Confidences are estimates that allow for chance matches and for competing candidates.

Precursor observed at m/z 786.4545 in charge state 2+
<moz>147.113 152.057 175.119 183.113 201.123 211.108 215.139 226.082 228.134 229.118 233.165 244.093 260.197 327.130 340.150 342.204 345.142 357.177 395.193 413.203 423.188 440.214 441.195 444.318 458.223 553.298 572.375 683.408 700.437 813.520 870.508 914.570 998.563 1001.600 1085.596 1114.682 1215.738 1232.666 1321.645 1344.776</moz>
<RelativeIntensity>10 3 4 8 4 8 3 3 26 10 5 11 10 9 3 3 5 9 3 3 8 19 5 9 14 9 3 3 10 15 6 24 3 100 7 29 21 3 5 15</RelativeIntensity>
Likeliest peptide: LNETISTLQQAILK (99%)
Modified residues: none
Elemental formula: C69H122N18O23
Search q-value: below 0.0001
From protein: Calmodulin-regulated spectrin-associated protein 1 (Camsap1, A2AHC3)
Protein positions: 1016-1029
Observed mass: 1570.894 Da
Peaks accounted for:
y(1) 147.113
int(IS-H2O) 183.113
int(IS) 201.123
b(2)-NH3 211.108
int(TI) 215.139
int(NE-H2O) 226.082
b(2) 228.134
int(NE) 244.093
y(2) 260.197
int(NET-H2O) 327.130
b(3)-NH3 340.150
int(NET) 345.142
b(3) 357.177
b(4)-H2O 440.214
b(4)-NH3 441.195
y(4) 444.318
b(4) 458.223
b(5)-H2O 553.298
y(5) 572.375
y(6)-NH3 683.408
y(6) 700.437
y(7) 813.520
y(8) 914.570
y(9) 1001.600
y(10) 1114.682
y(11) 1215.738
y(12) 1344.776

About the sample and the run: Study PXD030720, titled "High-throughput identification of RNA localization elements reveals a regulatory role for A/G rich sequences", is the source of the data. Organism: Mus musculus. Enzyme: trypsin. Run on Q Exactive HF. Charge deconvolution was applied to those fragments whose charge was readable.